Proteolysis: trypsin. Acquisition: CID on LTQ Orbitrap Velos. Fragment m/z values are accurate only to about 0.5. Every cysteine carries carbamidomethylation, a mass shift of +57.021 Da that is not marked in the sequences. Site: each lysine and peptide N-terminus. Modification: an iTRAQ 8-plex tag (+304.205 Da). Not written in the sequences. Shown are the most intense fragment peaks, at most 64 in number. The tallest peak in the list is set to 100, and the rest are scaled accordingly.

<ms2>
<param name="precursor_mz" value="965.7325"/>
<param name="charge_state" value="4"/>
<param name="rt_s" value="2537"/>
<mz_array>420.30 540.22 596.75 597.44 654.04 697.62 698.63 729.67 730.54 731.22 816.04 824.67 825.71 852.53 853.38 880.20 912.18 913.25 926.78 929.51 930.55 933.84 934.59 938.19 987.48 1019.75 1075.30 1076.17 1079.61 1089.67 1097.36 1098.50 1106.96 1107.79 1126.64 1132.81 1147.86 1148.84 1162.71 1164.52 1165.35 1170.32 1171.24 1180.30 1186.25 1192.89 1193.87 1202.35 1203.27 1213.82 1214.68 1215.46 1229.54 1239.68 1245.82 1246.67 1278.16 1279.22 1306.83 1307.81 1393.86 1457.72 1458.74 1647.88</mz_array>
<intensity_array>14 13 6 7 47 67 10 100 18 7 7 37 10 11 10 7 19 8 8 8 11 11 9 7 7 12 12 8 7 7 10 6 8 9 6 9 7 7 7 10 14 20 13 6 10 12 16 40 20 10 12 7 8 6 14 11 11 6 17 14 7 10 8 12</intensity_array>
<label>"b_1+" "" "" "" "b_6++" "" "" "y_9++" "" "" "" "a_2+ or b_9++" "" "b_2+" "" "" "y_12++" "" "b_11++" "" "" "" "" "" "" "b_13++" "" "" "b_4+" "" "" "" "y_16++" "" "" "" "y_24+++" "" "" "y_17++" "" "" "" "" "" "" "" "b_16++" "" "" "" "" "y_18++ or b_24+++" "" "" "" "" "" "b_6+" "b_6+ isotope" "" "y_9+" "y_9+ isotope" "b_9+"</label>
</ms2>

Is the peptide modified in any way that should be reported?
Yes, it is modified: oxidation on M11 and oxidation on M23.

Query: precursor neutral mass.
3858.901 Da, from (m/z − 1.00728) × 4.

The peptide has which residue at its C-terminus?
R = arginine.

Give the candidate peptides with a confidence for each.
DKLNINPEDGM[Oxidation]ADYSDPSYVKQM[Oxidation]ER
How sure: confident, 99%

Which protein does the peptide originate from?
Cell division cycle 5-like protein (Cdc5l, O08837, Rattus norvegicus), residues 446 to 470.

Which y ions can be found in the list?
y9, y12, y16, y17 and y24.

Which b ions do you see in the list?
b1, b2, b4, b6, b9, b11, b13 and b16.

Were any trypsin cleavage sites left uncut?
2, located after K2 and K21.